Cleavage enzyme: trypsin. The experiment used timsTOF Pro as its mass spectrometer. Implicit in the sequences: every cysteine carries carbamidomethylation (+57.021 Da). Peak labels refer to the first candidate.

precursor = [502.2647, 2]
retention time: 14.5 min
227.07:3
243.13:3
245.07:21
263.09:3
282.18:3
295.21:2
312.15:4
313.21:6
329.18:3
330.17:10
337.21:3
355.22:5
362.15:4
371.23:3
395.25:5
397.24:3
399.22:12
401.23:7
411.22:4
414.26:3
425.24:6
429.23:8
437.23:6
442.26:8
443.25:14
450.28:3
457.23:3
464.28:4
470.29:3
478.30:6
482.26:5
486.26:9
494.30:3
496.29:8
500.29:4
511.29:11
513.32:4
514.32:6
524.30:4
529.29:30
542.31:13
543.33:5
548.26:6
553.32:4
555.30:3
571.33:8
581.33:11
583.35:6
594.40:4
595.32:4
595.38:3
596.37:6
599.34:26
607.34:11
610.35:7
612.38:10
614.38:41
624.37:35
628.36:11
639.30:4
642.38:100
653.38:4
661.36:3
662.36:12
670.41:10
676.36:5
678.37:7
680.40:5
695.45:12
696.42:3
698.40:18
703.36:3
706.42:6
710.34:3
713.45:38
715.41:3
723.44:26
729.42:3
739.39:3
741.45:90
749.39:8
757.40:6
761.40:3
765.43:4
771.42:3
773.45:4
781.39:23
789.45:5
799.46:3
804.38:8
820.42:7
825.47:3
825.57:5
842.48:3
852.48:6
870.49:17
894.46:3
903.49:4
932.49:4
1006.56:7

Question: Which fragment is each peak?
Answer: 932.49: y8, 442.26: b4, 529.29: b5 +S, 642.38: b6 +L, 741.45: b7 +V, 870.49: b8 +E, 245.07: y2-H2O, 457.23: y4-H2O, 295.21: b3-H2O, 425.24: b4-NH3, 511.29: b5-H2O, 624.37: b6-H2O, 723.44: b7-H2O, 852.48: b8-H2O, 614.38: a6, 713.45: a7, 312.15: int LES-H2O, 330.17: int LES, 429.23: int ESLV, 443.25: int LESL

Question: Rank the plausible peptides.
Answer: AKLESLVED
Probability: 0.99
Alternatives: none in contention